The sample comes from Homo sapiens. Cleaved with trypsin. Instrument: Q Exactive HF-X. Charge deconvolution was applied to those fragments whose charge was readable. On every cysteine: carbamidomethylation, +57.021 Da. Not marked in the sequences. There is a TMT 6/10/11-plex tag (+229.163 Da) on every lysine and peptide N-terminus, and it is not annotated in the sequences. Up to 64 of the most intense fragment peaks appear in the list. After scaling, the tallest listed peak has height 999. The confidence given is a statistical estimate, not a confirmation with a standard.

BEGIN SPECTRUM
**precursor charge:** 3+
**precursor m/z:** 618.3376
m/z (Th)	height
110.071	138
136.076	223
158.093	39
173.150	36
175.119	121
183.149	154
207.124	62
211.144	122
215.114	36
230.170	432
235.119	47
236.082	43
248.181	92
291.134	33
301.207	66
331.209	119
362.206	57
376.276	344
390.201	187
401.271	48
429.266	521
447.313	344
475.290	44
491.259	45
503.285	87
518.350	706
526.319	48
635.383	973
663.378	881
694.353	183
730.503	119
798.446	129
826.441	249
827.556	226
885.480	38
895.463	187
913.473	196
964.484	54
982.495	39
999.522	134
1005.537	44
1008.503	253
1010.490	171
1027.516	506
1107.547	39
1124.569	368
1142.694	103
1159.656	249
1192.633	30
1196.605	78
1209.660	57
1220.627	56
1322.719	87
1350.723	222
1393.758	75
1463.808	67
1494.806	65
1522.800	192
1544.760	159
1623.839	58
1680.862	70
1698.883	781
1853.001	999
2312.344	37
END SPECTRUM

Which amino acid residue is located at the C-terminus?
R, arginine.

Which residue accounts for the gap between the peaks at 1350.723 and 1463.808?
The gap comes to 113.085. The residue that fits is leucine or isoleucine (L/I), residue mass 113.084.

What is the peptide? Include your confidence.
CLPSKDYAEVGR 99%

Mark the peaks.
175.119 [y1]; 331.209 [y3]; 694.353 [y6]; 1350.723 [y10]; 1463.808 [y11]; 390.201 [b1]; 503.285 [b2]; 1159.656 [b6]; 1322.719 [b7]; 1393.758 [b8]; 1522.800 [b9]; 158.093 [y1-NH3]; 215.114 [y2-NH3]; 362.206 [a1]; 475.290 [a2]; 1494.806 [a9]; 1853.001 [parent]; 136.076 [Imm-Y]; 230.170 [tag ion]

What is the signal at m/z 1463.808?
Assignment for m/z 1463.808: y11, i.e. the last 11 residues (LPSKDYAEVGR), charge 1+.

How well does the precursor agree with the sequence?
The m/z calculates to 618.3379, so the error is -0.5 ppm.

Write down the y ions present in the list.
y1, y3, y6, y10 and y11.